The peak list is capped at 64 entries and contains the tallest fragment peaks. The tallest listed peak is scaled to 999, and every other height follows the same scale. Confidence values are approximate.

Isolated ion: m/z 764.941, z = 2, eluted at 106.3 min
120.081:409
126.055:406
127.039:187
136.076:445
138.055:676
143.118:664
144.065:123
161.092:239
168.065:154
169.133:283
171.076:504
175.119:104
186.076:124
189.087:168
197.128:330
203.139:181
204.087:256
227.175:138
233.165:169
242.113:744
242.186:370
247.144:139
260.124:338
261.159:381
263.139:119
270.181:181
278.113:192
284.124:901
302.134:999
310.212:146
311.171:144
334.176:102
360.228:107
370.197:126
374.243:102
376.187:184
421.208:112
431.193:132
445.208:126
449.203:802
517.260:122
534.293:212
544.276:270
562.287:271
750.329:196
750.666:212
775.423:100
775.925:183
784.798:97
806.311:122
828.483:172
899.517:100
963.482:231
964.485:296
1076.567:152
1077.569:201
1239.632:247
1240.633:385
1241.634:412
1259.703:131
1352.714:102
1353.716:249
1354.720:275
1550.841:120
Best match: unknown
Measured neutral mass: 1527.867 Da

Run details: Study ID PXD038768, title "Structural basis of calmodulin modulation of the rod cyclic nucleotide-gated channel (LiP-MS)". This one is from Bos taurus. Sample conditions: material: rod outer segment membranes. Proteins were cut into peptides with trypsin. How were the spectra acquired? On Orbitrap Exploris 480, using HCD.